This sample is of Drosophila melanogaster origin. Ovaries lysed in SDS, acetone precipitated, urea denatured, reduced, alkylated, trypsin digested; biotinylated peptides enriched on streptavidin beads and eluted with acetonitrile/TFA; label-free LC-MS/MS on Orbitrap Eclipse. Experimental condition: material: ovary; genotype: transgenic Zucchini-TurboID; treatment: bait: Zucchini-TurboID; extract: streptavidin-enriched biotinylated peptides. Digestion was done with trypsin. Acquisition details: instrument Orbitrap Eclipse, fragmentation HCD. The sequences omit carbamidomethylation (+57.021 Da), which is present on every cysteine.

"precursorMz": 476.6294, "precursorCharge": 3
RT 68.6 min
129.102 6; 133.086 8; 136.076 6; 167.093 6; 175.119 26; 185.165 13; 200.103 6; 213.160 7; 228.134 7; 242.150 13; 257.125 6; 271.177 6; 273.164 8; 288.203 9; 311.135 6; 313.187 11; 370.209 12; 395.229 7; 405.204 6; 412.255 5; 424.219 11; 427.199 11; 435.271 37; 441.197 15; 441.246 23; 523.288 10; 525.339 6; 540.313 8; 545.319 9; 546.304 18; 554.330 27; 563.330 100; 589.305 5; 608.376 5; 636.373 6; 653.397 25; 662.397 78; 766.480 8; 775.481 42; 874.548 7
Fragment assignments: 175.12: y1 +R, 288.20: y2 +L, 435.27: y3 +F, 563.33: y4 +Q, 662.40: y5 +V, 775.48: y6 +L, 874.55: y7 +V, 242.15: b2 +LQ, 370.21: b3 +Q, 441.25: b4 +A, 554.33: b5 +L, 653.40: b6 +V, 766.48: b7 +L, 271.18: y2-NH3, 545.32: y4-H2O, 546.30: y4-NH3, 424.22: b4-NH3, 636.37: b6-NH3, 185.17: int LV-CO, 200.10: int QA, 213.16: int LV, 228.13: int VQ, 257.13: int QQ, 313.19: int QAL, 412.26: int QALV
ID: LQQALVLVQFLR, confident
Modified residues: none
Molecular formula: C67H114N18O16
Precursor error: +0.2 ppm
Cleavages seen: 10 of 11
Organism: Drosophila melanogaster
Observed mass: 1426.866 Da
Order taken from the database: L1-Q2